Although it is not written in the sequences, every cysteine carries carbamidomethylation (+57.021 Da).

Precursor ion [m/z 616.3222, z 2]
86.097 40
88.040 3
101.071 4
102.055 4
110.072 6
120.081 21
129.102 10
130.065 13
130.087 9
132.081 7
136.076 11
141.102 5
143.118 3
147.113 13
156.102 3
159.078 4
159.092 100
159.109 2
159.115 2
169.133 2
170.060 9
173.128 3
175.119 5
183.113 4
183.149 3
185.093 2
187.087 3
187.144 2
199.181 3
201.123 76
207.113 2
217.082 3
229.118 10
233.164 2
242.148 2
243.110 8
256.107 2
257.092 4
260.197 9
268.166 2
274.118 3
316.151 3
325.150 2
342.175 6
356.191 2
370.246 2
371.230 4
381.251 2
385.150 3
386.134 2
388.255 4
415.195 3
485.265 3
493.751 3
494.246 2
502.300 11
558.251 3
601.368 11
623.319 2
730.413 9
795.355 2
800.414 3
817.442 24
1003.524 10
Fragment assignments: {"y_1": 147.113, "y_2": 260.197, "y_3": 388.255, "y_4": 502.300, "y_5": 601.368, "y_6": 730.413, "y_7": 817.442, "y_8": 1003.524, "b_2": 229.118, "b_3": 415.195, "y_1-H2O": 129.102, "y_1-NH3": 130.087, "y_3-H2O": 370.246, "y_3-NH3": 371.230, "y_7-NH3": 800.414, "y_8-NH3++": 493.751, "a_1": 88.040, "a_2": 201.123, "internal SE": 217.082, "internal QL": 242.148, "internal NQ": 243.110, "internal WS-H2O": 256.107, "internal WS": 274.118, "internal SEV": 316.151, "internal VNQ": 342.175, "internal NQL": 356.191, "L/I immonium": 86.097, "Q immonium": 101.071, "E immonium": 102.055, "W immonium": 159.092}
Call: DIWSEVNQLK (0.99)
Modifications: none; Elemental formula: C55H86N14O18; Precursor error: +4.4 ppm; Intensity explained: 73%; Bond coverage: 8 of 9; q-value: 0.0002; Neutral mass: 1230.630 Da; Order taken from the database: D1-I2

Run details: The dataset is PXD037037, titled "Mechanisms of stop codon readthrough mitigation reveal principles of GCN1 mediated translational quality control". The study covers Caenorhabditis elegans and Homo sapiens. Enzymatic digestion was performed using trypsin. The mass spectrometer used was Q Exactive HF, with HCD as the fragmentation method.